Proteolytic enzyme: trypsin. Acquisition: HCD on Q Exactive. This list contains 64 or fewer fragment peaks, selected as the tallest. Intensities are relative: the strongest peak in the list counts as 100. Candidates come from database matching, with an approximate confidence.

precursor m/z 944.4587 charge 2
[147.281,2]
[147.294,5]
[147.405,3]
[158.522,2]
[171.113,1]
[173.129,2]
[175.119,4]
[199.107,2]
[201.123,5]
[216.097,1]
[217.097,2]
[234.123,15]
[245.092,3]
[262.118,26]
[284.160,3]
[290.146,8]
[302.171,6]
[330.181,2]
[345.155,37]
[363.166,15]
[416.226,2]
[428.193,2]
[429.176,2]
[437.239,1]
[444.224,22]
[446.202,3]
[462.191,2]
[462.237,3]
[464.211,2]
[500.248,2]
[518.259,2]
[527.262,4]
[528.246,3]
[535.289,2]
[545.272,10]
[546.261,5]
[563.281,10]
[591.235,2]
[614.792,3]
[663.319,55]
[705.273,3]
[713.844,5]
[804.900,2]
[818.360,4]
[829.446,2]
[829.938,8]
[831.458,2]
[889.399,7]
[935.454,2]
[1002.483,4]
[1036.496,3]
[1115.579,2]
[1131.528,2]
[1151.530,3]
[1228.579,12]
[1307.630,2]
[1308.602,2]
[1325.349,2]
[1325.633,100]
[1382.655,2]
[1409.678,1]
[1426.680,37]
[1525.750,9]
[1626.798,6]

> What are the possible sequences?
NFTVTPPEIALNEGDDR
Estimated confidence: 99%
Runners-up: none

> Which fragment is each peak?
int TP-CO = 171.113; int TV-CO = 173.129; y(1)+ = 175.119; int TP = 199.107; int TV = 201.123; a(2)+ = 234.123; b(2)-NH3+ = 245.092; b(2)+ = 262.118; int TVT-H2O = 284.160; y(2)+ = 290.146; int TVT = 302.171; b(3)-H2O+ = 345.155; b(3)+ = 363.166; int PPEI = 437.239; b(4)-H2O+ = 444.224; y(4)+ = 462.191; b(4)+ = 462.237; a(5)+ = 535.289; b(5)-H2O+ = 545.272; b(5)+ = 563.281; y(5)+ = 591.235; y(11)++ = 614.792; y(12)++ = 663.319; y(6)+ = 705.273; y(13)++ = 713.844; y(15)-H2O++ = 804.900; y(7)+ = 818.360; y(8)+ = 889.399; p-H2O++ = 935.454; y(9)+ = 1002.483; y(10)+ = 1131.528; y(11)+ = 1228.579; y(12)-H2O+ = 1307.630; y(12)-NH3+ = 1308.602; y(12)+ = 1325.633; y(13)+ = 1426.680; y(14)+ = 1525.750; y(15)+ = 1626.798

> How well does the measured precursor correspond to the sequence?
From the calculated m/z, 944.4578, an error of +1.0 ppm follows.

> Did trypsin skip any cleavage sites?
No.